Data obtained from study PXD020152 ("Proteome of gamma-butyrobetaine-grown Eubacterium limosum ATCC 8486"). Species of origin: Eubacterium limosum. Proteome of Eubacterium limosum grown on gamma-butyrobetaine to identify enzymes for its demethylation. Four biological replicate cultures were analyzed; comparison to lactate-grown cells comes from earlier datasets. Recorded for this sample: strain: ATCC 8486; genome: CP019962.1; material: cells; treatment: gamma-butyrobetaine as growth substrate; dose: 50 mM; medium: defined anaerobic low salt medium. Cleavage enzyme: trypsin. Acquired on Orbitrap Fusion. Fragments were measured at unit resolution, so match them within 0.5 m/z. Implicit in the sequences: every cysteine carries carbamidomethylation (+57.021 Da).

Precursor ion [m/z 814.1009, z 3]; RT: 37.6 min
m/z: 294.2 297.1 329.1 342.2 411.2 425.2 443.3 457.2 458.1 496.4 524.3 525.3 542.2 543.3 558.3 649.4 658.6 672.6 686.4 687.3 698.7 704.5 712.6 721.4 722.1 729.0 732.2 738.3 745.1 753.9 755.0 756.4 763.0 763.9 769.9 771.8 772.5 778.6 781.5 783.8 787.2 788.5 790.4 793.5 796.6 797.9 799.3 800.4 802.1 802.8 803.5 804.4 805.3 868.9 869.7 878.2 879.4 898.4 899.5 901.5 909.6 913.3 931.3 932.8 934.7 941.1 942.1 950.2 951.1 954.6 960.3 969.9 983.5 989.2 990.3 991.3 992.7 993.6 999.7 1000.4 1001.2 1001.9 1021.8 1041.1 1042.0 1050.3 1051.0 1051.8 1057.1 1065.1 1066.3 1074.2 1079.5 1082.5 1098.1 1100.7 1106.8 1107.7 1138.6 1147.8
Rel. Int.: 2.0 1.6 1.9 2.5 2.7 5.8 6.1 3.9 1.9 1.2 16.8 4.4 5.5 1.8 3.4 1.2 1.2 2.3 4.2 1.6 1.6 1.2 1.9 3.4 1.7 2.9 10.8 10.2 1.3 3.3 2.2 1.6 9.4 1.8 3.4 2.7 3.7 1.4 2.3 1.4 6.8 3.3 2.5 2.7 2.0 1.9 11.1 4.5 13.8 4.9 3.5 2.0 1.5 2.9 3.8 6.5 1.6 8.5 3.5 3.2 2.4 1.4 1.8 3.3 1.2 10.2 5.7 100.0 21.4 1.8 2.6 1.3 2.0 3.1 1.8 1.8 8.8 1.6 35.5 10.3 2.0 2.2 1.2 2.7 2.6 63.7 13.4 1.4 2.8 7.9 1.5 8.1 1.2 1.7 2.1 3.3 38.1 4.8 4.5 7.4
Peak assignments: 457.2 (y3), 558.3 (y4), 686.4 (y5), 799.3 (y6), 898.4 (y7), 729.0 (y12++), 793.5 (y13++), 901.5 (y15++), 950.2 (y16++), 999.7 (y17++), 1050.3 (y18++), 1106.8 (y19++), 738.3 (y19+++), 342.2 (b3), 443.3 (b4), 542.2 (b5), 721.4 (b13++), 771.8 (b14++), 992.7 (b18++), 1074.2 (b19++), 1147.8 (b20++), 941.1 (y16-H2O++), 732.2 (y19-H2O+++), 425.2 (b4-H2O), 524.3 (b5-H2O), 763.0 (b14-H2O++), 525.3 (b5-H2O 13C), 543.3 (b5 13C), 687.3 (y5 13C), 800.4 (y6 13C), 899.5 (y7 13C)
Peptide call: DLLTVPTDEIKDTTVLQTYFK
Conf.: 99%
Runners-up: nothing close
Chemical formula: C111H178N24O37
Calculated mass: 2439.2785 Da
Error: +1.0 ppm
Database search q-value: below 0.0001
Precursor neutral mass: 2439.281 Da
Residues the ladder does not order: D1-L2, T7-D8, I10-T13